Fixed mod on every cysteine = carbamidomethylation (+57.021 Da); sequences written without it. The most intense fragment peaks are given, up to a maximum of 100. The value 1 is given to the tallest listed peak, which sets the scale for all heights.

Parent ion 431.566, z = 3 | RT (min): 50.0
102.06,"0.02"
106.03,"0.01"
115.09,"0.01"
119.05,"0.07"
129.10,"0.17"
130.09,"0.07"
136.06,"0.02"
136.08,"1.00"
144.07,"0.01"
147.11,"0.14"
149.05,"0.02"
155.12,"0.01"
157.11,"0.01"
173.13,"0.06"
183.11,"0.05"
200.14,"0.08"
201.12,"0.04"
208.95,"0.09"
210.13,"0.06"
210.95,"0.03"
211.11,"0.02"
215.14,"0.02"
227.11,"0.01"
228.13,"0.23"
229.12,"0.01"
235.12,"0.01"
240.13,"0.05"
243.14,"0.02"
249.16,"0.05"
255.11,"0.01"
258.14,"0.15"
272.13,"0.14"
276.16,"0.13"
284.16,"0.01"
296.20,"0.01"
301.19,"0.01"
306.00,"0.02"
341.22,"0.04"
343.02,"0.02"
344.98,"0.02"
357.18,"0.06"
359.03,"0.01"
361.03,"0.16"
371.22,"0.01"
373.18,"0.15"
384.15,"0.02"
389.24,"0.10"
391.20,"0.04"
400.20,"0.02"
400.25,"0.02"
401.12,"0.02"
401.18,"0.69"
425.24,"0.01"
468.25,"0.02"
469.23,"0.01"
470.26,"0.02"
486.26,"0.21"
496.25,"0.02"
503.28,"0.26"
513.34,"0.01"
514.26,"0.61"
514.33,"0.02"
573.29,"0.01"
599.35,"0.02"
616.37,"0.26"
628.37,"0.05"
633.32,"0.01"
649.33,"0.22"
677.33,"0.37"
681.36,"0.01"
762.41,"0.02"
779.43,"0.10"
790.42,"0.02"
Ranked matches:
1) RDELYLNLEK - 99%
Monoisotopic mass: 1291.6772 Da | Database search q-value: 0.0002 | Protein's organism: Clostridioides difficile | Precursor neutral mass: 1291.676 Da
Fragment annotation: imm E = 102.06, y1-H2O = 129.10, y1-NH3 = 130.09, imm Y = 136.08, y1 = 147.11, internal-LN-CO = 200.14, internal-EL-CO = 215.14, internal-LN = 228.13, internal-EL = 243.14, b2-NH3 = 255.11, y2-H2O = 258.14, b2 = 272.13, y2 = 276.16, internal-LNL = 341.22, internal-NLE = 357.18, y3-H2O = 371.22, a3 = 373.18, b3-NH3 = 384.15, y3 = 389.24, internal-YLN = 391.20, b3 = 401.18, internal-LNLE = 470.26, a4 = 486.26, b4-H2O = 496.25, y4 = 503.28, b4 = 514.26, y5-NH3 = 599.35, y5 = 616.37, a5 = 649.33, b5 = 677.33, a6 = 762.41, y6 = 779.43, b6 = 790.42

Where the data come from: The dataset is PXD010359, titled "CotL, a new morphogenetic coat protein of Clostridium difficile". Species: Clostridioides difficile 630. Recorded for this sample: strain: 630; material: spores; extract: total spore proteins, urea 8 M. Protein digestion was performed with trypsin. Acquisition details: instrument Q Exactive HF, fragmentation HCD.